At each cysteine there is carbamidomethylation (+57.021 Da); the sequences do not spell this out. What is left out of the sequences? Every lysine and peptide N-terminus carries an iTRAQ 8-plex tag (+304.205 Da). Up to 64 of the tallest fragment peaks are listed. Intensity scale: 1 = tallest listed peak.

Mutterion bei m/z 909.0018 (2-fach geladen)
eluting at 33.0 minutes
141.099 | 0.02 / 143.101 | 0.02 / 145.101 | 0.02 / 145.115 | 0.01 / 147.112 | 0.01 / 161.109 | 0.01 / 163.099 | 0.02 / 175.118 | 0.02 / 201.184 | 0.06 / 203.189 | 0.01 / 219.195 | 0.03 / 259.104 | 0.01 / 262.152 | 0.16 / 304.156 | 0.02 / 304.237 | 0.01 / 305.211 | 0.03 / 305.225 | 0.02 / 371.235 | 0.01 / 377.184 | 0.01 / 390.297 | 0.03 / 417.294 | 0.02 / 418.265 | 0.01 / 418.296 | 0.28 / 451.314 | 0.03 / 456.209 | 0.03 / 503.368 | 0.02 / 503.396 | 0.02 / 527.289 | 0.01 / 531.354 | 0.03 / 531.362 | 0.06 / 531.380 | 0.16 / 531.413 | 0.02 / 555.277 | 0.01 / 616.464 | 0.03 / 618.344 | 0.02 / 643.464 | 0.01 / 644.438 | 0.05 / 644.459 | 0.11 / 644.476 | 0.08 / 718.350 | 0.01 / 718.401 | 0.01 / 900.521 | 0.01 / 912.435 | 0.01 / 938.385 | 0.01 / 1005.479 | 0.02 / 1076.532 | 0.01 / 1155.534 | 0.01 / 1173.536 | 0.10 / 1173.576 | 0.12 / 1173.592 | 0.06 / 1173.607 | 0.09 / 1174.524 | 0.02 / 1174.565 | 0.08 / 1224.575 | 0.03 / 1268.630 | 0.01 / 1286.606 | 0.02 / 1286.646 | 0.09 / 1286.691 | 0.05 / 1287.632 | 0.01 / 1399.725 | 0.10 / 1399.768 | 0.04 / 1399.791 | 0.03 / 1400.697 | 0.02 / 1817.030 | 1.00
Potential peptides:
1) LIIPATGEVLEDSR (prob. 0.99)
Mods: only the fixed ones | Theoretical neutral mass: 1816.0249 Da | Bond coverage: 9 of 13 | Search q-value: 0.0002 | From protein: Ubiquitin-like domain-containing protein (Ahy_A03g013107, A0A445DUP2) | Order taken from the database: T6-E8, V9-E11
Matched peaks:
141.099 | 0.02 "?" / 143.101 | 0.02 "?" / 145.101 | 0.02 "?" / 145.115 | 0.01 "?" / 147.112 | 0.01 "?" / 161.109 | 0.01 "?" / 163.099 | 0.02 "?" / 175.118 | 0.02 "y(1)" / 201.184 | 0.06 "?" / 203.189 | 0.01 "?" / 219.195 | 0.03 "?" / 259.104 | 0.01 "?" / 262.152 | 0.16 "y(2)" / 304.156 | 0.02 "?" / 304.237 | 0.01 "?" / 305.211 | 0.03 "cleaved tag" / 305.225 | 0.02 "?" / 371.235 | 0.01 "?" / 377.184 | 0.01 "y(3)" / 390.297 | 0.03 "a(1)" / 417.294 | 0.02 "?" / 418.265 | 0.01 "?" / 418.296 | 0.28 "b(1)" / 451.314 | 0.03 "?" / 456.209 | 0.03 "internal PATGE" / 503.368 | 0.02 "?" / 503.396 | 0.02 "a(2)" / 527.289 | 0.01 "?" / 531.354 | 0.03 "?" / 531.362 | 0.06 "?" / 531.380 | 0.16 "b(2)" / 531.413 | 0.02 "?" / 555.277 | 0.01 "internal PATGEV" / 616.464 | 0.03 "a(3)" / 618.344 | 0.02 "?" / 643.464 | 0.01 "?" / 644.438 | 0.05 "?" / 644.459 | 0.11 "b(3)" / 644.476 | 0.08 "?" / 718.350 | 0.01 "y(6)" / 718.401 | 0.01 "?" / 900.521 | 0.01 "p-17(2+)" / 912.435 | 0.01 "?" / 938.385 | 0.01 "?" / 1005.479 | 0.02 "y(9)" / 1076.532 | 0.01 "y(10)" / 1155.534 | 0.01 "y(11)-18" / 1173.536 | 0.10 "?" / 1173.576 | 0.12 "y(11)" / 1173.592 | 0.06 "?" / 1173.607 | 0.09 "?" / 1174.524 | 0.02 "?" / 1174.565 | 0.08 "?" / 1224.575 | 0.03 "?" / 1268.630 | 0.01 "y(12)-18" / 1286.606 | 0.02 "?" / 1286.646 | 0.09 "y(12)" / 1286.691 | 0.05 "?" / 1287.632 | 0.01 "y(12) isotope" / 1399.725 | 0.10 "y(13)" / 1399.768 | 0.04 "?" / 1399.791 | 0.03 "?" / 1400.697 | 0.02 "?" / 1817.030 | 1.00 "p"

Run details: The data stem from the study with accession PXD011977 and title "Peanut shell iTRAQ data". The sample under study is from Arachis hypogaea. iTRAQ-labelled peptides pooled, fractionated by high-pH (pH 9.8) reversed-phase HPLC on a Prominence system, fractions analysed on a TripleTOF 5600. Proteins were proteolysed with trypsin. Mass spectrometer: TripleTOF 5600.